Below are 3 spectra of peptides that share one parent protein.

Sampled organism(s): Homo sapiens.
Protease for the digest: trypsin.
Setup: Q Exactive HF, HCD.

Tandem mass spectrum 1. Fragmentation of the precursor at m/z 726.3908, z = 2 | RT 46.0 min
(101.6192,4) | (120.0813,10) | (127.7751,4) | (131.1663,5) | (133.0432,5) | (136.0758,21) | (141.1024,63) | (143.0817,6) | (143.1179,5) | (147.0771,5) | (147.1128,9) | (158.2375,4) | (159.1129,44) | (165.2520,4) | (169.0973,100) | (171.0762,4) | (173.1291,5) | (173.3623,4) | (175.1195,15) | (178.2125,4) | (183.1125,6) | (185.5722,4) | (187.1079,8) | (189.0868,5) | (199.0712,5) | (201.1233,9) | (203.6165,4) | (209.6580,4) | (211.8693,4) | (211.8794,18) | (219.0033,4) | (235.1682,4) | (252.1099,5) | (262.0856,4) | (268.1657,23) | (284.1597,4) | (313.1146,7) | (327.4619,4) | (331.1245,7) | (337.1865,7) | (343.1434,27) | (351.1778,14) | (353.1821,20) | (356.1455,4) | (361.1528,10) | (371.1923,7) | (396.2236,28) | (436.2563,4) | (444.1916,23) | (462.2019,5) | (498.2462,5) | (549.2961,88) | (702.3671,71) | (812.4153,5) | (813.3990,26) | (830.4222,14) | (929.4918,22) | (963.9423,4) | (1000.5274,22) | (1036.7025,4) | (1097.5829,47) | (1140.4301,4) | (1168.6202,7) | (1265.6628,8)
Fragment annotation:
y1 147.1128
y6 702.3671
y7 830.4222
y8 929.4918
y9 1000.5274
y10 1097.5829
y10²⁺ 549.2961
y11 1168.6202
y12 1265.6628
b2 187.1079
b3 284.1597
y7-H2O 812.4153
y7-NH3 813.3990
b2-H2O 169.0973
b4-H2O 337.1865
a2 159.1129
internal SL-CO 173.1291
internal SL-H2O 183.1125
internal SL 201.1233
internal VPA 268.1657
internal PEE 356.1455
internal PAVQ 396.2236
internal PAPAV 436.2563
Best hit: SVPAPAVQPEESLK
Confidence in the match: firm

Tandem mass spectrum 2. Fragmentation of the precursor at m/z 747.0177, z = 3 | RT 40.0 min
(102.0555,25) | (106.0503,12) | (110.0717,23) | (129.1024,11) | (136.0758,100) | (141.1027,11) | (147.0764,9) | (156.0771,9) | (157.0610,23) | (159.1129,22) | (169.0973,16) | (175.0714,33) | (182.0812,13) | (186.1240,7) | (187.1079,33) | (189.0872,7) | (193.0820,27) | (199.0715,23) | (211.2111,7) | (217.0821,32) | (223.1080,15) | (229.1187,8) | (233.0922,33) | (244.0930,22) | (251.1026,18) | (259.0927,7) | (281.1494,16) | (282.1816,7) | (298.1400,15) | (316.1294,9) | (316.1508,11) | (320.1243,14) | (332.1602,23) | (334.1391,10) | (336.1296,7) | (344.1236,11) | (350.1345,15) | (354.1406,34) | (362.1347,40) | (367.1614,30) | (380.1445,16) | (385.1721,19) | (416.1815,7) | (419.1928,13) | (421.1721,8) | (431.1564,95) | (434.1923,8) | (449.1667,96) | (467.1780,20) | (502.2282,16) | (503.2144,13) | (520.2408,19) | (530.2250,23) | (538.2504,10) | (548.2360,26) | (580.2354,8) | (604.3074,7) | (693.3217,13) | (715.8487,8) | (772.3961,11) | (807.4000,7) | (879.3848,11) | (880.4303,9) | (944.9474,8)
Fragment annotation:
y1 106.0503
y2 193.0820
b2 217.0821
b3 354.1406
b5 580.2354
b6 693.3217
b8 879.3848
b14²⁺ 715.8487
b15²⁺ 772.3961
b17²⁺ 880.4303
b18²⁺ 944.9474
y2-H2O 175.0714
b2-H2O 199.0715
b3-H2O 336.1296
b16-NH3²⁺ 807.4000
a2 189.0872
internal GEG 244.0930
internal PAL 282.1816
Imm-E 102.0555
Imm-H 110.0717
Best hit: TDHPEIGEGKPTPALSEEASSS
Confidence in the match: firm

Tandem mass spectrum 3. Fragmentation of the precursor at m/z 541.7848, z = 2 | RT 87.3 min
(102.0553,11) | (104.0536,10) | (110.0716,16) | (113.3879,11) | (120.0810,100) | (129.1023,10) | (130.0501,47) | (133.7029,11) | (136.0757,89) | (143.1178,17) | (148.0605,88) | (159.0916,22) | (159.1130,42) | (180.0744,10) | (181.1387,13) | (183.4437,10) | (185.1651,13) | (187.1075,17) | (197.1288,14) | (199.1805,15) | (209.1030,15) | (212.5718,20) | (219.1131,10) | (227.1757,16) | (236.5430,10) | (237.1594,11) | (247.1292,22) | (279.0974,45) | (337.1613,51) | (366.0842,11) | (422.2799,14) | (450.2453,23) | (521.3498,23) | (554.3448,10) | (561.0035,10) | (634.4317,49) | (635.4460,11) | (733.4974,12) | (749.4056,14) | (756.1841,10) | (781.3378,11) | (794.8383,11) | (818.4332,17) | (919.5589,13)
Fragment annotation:
y1 148.0605
y2 247.1292
b2 209.1030
b3 337.1613
b4 450.2453
b6 749.4056
y1-H2O 130.0501
b7-H2O 818.4332
Imm-E 102.0553
Imm-H 110.0716
Imm-W 159.0916
Best hit: AHQLWLSVE
Confidence in the match: firm

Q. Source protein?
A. MICOS complex subunit MIC60 (IMMT, Q16891).

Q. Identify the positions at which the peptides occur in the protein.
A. SVPAPAVQPEESLK (157-170), TDHPEIGEGKPTPALSEEASSS (171-192), AHQLWLSVE (566-574).

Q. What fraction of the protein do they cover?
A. 45/758 residues (6%).